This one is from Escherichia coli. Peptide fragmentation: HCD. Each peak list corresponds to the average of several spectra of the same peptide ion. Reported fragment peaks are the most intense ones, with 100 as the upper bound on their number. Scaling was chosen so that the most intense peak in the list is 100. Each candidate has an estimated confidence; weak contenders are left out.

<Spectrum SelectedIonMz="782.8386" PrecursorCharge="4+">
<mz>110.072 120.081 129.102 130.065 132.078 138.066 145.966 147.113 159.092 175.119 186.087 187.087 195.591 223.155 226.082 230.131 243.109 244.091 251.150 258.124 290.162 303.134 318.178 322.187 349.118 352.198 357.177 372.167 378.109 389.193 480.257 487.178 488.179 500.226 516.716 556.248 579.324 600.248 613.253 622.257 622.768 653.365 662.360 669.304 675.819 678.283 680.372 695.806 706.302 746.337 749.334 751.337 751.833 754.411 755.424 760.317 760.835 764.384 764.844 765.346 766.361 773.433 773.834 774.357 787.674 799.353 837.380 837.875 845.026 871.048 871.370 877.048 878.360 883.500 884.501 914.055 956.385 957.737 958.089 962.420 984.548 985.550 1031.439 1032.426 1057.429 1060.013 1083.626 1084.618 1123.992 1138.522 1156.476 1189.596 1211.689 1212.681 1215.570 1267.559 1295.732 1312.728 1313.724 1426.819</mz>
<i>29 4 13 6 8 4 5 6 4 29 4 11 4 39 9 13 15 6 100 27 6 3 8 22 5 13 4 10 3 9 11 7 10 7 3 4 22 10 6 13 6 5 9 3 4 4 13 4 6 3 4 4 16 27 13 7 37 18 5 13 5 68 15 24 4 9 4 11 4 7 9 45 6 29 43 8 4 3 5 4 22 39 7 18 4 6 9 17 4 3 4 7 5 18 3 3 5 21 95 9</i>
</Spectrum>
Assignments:
  129.102 y1-H2O
  147.113 y1
  159.092 imm W
  230.131 a2
  258.124 b2
  318.178 y3
  372.167 b3
  500.226 b4
  516.716 y11^2
  706.302 y7
  749.334 y22^3
  787.674 y23^3
  837.875 y17^2
  877.048 y26^3
  878.360 y9
  957.737 y28^3
  1032.426 y11
First choice: AWNQPGNN(deam)GQDRDPWGSSKPGGN(deam)SEGN(deam)GNK
Assignment confidence: 70%
Alternative assignments: AWNQPGN(deam)NGQDRDPWGSSKPGGN(deam)SEGN(deam)GNK (confidence 15%); anything else (confidence 15%)
These differ only in where the modification sits.
Species: Escherichia coli